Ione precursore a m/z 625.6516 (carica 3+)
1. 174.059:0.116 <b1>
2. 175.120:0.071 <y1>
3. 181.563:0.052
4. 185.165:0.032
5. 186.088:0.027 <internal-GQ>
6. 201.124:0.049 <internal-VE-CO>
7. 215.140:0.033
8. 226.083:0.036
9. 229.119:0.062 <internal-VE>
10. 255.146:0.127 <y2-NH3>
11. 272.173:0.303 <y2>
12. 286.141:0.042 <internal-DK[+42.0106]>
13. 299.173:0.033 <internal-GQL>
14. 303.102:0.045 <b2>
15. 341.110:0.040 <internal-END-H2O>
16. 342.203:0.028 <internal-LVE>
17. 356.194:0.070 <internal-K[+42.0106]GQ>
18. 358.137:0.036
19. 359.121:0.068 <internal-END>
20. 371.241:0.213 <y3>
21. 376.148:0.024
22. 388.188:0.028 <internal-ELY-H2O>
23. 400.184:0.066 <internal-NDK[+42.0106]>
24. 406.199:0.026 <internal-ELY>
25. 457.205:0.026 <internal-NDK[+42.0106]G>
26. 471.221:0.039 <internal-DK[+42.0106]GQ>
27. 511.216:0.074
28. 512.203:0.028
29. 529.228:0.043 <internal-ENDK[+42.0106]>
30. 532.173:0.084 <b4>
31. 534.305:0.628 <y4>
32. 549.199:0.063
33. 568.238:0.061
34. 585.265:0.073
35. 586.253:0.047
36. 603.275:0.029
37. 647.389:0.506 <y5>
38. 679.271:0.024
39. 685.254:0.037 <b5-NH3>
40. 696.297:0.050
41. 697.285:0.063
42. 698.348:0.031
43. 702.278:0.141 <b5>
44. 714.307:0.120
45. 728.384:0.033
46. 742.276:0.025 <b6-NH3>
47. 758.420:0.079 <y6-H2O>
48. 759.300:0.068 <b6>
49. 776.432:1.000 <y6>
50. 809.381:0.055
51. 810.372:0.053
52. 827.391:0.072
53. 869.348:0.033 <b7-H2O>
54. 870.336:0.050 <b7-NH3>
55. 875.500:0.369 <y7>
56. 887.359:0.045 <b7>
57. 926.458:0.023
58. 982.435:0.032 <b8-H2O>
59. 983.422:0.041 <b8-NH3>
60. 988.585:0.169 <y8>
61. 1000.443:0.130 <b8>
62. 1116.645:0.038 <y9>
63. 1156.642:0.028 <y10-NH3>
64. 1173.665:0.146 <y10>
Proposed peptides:
1. [+42.0106]-MENDK[+42.0106]GQLVELYVPR - confident
Chemical formula: C82H131N21O27S | Theoretical neutral mass: 1873.9244 Da | Error: +4.6 ppm | Intensity explained: 82% | Bond coverage: 13 of 14

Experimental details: The biological material was derived from Saccharomyces cerevisiae. Recorded for this sample: material: cells; medium: medium lacking leucine and uracil. The protease used was trypsin. Instrument: Orbitrap Eclipse; fragmentation: HCD.